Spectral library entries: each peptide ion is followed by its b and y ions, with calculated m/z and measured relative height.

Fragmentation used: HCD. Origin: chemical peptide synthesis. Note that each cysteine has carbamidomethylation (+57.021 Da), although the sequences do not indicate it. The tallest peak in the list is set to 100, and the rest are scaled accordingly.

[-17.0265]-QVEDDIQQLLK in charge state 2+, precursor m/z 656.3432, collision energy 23
<pre>
147.113  64.0% = y1
211.108  25.0% = b2
260.197  45.0% = y2
340.150  25.0% = b3
371.745  1.0% = y6++
373.281  25.0% = y3
455.177  18.0% = b4
486.772  4.0% = y8++
501.340  45.0% = y4
551.293  18.0% = y9++
570.204  73.0% = b5
629.398  100.0% = y5
683.288  34.0% = b6
742.482  34.0% = y6
811.347  6.0% = b7
857.509  30.0% = y7
939.405  17.0% = b8
972.536  43.0% = y8
1052.490  35.0% = b9
1101.579  4.0% = y9
1165.573  5.0% = b10
</pre>

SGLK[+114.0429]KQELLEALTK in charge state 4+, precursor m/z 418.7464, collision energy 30
<pre>
145.061  11.0% = b2
147.113  45.0% = y1
181.126  6.0% = y3++
216.644  6.0% = y4++
248.160  100.0% = y2
258.145  15.0% = b3
361.245  51.0% = y3
378.722  5.0% = b6++
432.282  76.0% = y4
443.243  28.0% = b7++
499.785  32.0% = b8++
500.283  35.0% = b4
556.327  8.0% = b9++
561.324  68.0% = y5
620.848  4.0% = b10++
674.408  20.0% = y6
756.436  7.0% = b6
885.479  15.0% = b7
998.563  10.0% = b8
</pre>

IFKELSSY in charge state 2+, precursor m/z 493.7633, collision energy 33
<pre>
182.081  100.0% = y1
261.160  11.0% = b2
269.113  47.0% = y2
356.145  8.0% = y3
389.255  5.0% = b3
469.229  4.0% = y4
518.297  32.0% = b4
598.272  4.0% = y5
631.381  9.0% = b5
718.413  7.0% = b6
726.367  69.0% = y6
805.445  5.0% = b7
873.435  63.0% = y7
</pre>

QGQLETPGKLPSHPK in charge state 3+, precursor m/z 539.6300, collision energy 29
<pre>
147.113  48.0% = y1
186.087  22.0% = b2
244.166  74.0% = y2
314.146  6.0% = b3
339.700  8.0% = y6++
427.230  4.0% = b4
432.259  12.0% = y8++
480.785  96.0% = y9++
531.309  88.0% = y10++
556.273  6.0% = b5
565.309  100.0% = y5
595.830  52.0% = y11++
652.372  56.0% = y12++
678.393  42.0% = y6
716.401  16.0% = y13++
735.889  10.0% = b14++
744.912  28.0% = y14++
754.373  6.0% = b7
863.510  12.0% = y8
960.562  22.0% = y9
</pre>

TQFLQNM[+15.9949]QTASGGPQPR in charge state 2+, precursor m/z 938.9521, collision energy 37
<pre>
175.119  6.0% = y1
230.114  100.0% = b2
272.172  24.0% = y2
377.182  42.0% = b3
490.266  4.0% = b4
497.283  10.0% = y4
554.305  12.0% = y5
611.326  24.0% = y6
698.358  32.0% = y7
769.395  33.0% = y8
870.443  31.0% = y9
879.403  2.0% = b7
998.501  24.0% = y10
1145.537  5.0% = y11
1179.546  2.0% = b10
1259.580  6.0% = y12
1387.638  5.0% = y13
1500.722  2.0% = y14
</pre>

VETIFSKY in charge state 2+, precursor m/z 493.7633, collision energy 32
<pre>
182.081  26.0% = y1
229.118  100.0% = b2
310.176  49.0% = y2
329.184  2.0% = y5++
330.166  24.0% = b3
397.208  49.0% = y3
544.277  84.0% = y4
657.361  24.0% = y5
758.408  63.0% = y6
887.451  26.0% = y7
</pre>